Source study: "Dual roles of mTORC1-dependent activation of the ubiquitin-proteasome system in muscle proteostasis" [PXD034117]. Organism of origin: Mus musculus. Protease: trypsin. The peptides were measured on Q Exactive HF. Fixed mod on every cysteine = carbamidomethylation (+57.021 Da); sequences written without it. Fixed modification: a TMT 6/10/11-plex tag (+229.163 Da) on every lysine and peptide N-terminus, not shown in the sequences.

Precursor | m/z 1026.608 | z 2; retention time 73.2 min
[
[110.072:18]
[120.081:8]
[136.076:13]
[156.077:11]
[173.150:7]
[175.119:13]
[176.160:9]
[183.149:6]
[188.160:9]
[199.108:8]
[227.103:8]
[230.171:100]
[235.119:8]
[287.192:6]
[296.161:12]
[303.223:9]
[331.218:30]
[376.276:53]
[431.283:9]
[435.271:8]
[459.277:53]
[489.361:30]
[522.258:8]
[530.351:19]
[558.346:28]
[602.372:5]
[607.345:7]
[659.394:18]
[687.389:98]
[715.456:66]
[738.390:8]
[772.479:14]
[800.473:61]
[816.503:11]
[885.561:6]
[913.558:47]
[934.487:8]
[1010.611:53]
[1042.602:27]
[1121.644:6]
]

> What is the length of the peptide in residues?
14 residues.

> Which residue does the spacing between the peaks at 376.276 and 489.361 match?
gap=113.085; residue=leucine or isoleucine (L/I); residue mass=113.084

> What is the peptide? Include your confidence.
1. TQVELLEPPTPELK, probability 0.99

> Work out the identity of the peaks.
199.11 is int(PT) | 227.10 is int(EP) | 230.17 is cleaved tag | 296.16 is int(PPT) | 303.22 is a1 | 331.22 is b1 | 376.28 is y1 | 431.28 is a2 | 459.28 is b2 | 489.36 is y2 | 522.26 is int(PPTPE) | 530.35 is a3 | 558.35 is b3 | 659.39 is a4 | 687.39 is b4 | 715.46 is y4 | 772.48 is a5 | 800.47 is b5 | 816.50 is y5 | 885.56 is a6 | 913.56 is b6 | 1010.61 is y7 | 1042.60 is b7 | 1121.64 is b8-18